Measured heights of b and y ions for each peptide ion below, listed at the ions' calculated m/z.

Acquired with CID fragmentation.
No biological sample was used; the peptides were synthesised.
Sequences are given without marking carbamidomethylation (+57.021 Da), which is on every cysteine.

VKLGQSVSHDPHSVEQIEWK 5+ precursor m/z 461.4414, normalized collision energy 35
147.11: I = 1 (y1), 167.10: I = 1 (y2(2+)), 171.13: I = 1 (b3(2+)), 228.17: I = 2 (b2), 231.62: I = 2 (y3(2+)),
263.67: I = 3 (b5(2+)), 288.16: I = 12 (y4(2+)), 307.19: I = 1 (b6(2+)), 312.85: I = 3 (b9(3+)), 333.19: I = 29 (y2),
341.25: I = 2 (b3), 351.19: I = 8 (b10(3+)), 352.19: I = 5 (y5(2+)), 356.72: I = 1 (b7(2+)), 385.86: I = 1 (y9(3+)),
398.28: I = 2 (b4), 400.24: I = 2 (b8(2+)), 416.71: I = 3 (y6(2+)), 418.22: I = 100 (y10(3+)), 429.23: I = 8 (b12(3+)),
456.56: I = 1 (y11(3+)), 462.23: I = 1 (y3), 466.25: I = 1 (y7(2+)), 468.77: I = 1 (b9(2+)), 491.26: I = 6 (b14(3+)),
502.24: I = 1 (y12(3+)), 526.28: I = 96 (b10(2+)), 526.33: I = 96 (b5), 531.25: I = 4 (y13(3+)), 564.28: I = 2 (y14(3+)),
575.32: I = 29 (y4), 593.29: I = 5 (y15(3+)), 613.37: I = 2 (b6), 614.65: I = 8 (b17(3+)), 626.82: I = 8 (y10(2+)),
635.97: I = 3 (y16(3+)), 643.34: I = 4 (b12(2+)), 684.33: I = 1 (y11(2+)), 692.68: I = 1 (y18(3+)), 703.38: I = 3 (y5),
712.44: I = 1 (b7), 735.37: I = 1 (y19(3+)), 736.39: I = 1 (b14(2+)), 752.86: I = 1 (y12(2+)), 799.47: I = 1 (b8),
800.91: I = 3 (b15(2+)), 832.42: I = 1 (y6), 864.94: I = 7 (b16(2+)), 889.43: I = 1 (y15(2+)), 931.49: I = 1 (y7),
936.53: I = 1 (b9), 981.97: I = 1 (y17(2+)), 986.00: I = 1 (b18(2+)), 1051.55: I = 1 (b10), 1155.58: I = 1 (y9)

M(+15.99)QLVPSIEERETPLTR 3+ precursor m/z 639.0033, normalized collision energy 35
195.13: I = 1 (y3(2+)), 276.10: I = 7 (b2), 276.17: I = 7 (y2), 294.18: I = 1 (y5(2+)), 389.19: I = 15 (b3),
389.25: I = 15 (y3), 436.75: I = 1 (y7(2+)), 486.30: I = 1 (y4), 488.25: I = 10 (b4), 501.27: I = 5 (y8(2+)),
565.79: I = 2 (y9(2+)), 585.31: I = 2 (b5), 587.35: I = 2 (y5), 600.31: I = 1 (b10(2+)), 622.34: I = 3 (y10(2+)),
664.83: I = 1 (b11(2+)), 665.85: I = 1 (y11(2+)), 672.34: I = 1 (b6), 714.38: I = 100 (y12(2+)), 715.35: I = 15 (b12(2+)),
716.39: I = 2 (y6), 763.88: I = 46 (b13(2+)), 763.91: I = 46 (y13(2+)), 785.42: I = 1 (b7), 820.42: I = 57 (b14(2+)),
820.45: I = 57 (y14(2+)), 870.95: I = 1 (b15(2+)), 872.49: I = 1 (y7), 884.48: I = 3 (y15(2+)), 914.47: I = 1 (b8),
1001.54: I = 1 (y8), 1043.51: I = 1 (b9), 1130.58: I = 1 (y9), 1243.66: I = 1 (y10), 1526.75: I = 1 (b13),
1526.82: I = 1 (y13)

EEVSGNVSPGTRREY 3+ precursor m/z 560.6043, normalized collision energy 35
182.08: I = 1 (y1), 259.09: I = 4 (b2), 311.12: I = 1 (y2), 312.17: I = 9 (y4(2+)), 358.16: I = 2 (b3),
362.69: I = 1 (y5(2+)), 391.20: I = 1 (y6(2+)), 439.73: I = 15 (y7(2+)), 445.19: I = 1 (b4), 467.22: I = 1 (y3),
483.24: I = 100 (y8(2+)), 502.21: I = 1 (b5), 532.78: I = 38 (y9(2+)), 589.80: I = 20 (y10(2+)), 607.29: I = 1 (b12(2+)),
616.26: I = 1 (b6), 618.31: I = 50 (y11(2+)), 661.83: I = 88 (y12(2+)), 711.36: I = 29 (y13(2+)), 715.33: I = 1 (b7),
775.88: I = 1 (y14(2+)), 781.40: I = 1 (y6)

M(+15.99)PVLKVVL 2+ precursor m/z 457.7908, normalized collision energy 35
132.10: I = 8 (y1), 231.17: I = 20 (y2), 245.10: I = 23 (b2), 286.21: I = 1 (y5(2+)), 293.18: I = 1 (b5(2+)),
330.24: I = 2 (y3), 335.75: I = 3 (y6(2+)), 342.71: I = 11 (b6(2+)), 344.16: I = 26 (b3), 384.27: I = 17 (y7(2+)),
392.24: I = 100 (b7(2+)), 457.25: I = 1 (b4), 458.33: I = 1 (y4), 571.42: I = 48 (y5), 585.34: I = 15 (b5),
670.49: I = 39 (y6), 684.41: I = 40 (b6), 767.54: I = 26 (y7), 783.48: I = 63 (b7)

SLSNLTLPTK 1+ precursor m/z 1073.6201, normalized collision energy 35
345.21: I = 100 (y3), 402.20: I = 7 (b4), 458.30: I = 83 (y4), 515.28: I = 49 (b5), 559.34: I = 60 (y5),
616.33: I = 38 (b6), 672.43: I = 21 (y6), 729.41: I = 94 (b7), 786.47: I = 31 (y7), 826.47: I = 3 (b8),
873.50: I = 52 (y8), 927.51: I = 9 (b9), 986.59: I = 3 (y9)

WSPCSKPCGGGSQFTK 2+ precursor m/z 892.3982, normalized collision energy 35
274.12: I = 1 (b2), 371.17: I = 1 (b3), 391.20: I = 1 (y8(2+)), 395.23: I = 1 (y3), 471.21: I = 1 (y9(2+)),
502.21: I = 1 (b8(2+)), 523.29: I = 1 (y4), 531.20: I = 1 (b4), 559.23: I = 1 (b10(2+)), 610.32: I = 1 (y5),
618.23: I = 2 (b5), 627.30: I = 1 (y12(2+)), 631.26: I = 2 (b12(2+)), 667.34: I = 1 (y6), 695.29: I = 1 (b13(2+)),
707.32: I = 2 (y13(2+)), 724.36: I = 2 (y7), 746.33: I = 9 (b6), 755.84: I = 100 (y14(2+)), 781.38: I = 3 (y8),
799.36: I = 7 (y15(2+)), 819.35: I = 4 (b15(2+)), 941.41: I = 2 (y9), 1003.41: I = 1 (b8), 1038.47: I = 43 (y10),
1060.43: I = 1 (b9), 1117.46: I = 1 (b10), 1166.56: I = 3 (y11), 1174.48: I = 1 (b11), 1253.59: I = 4 (y12),
1261.51: I = 1 (b12), 1389.57: I = 1 (b13), 1413.62: I = 1 (y13), 1510.68: I = 2 (y14), 1536.64: I = 2 (b14),
1597.71: I = 1 (y15), 1637.68: I = 1 (b15)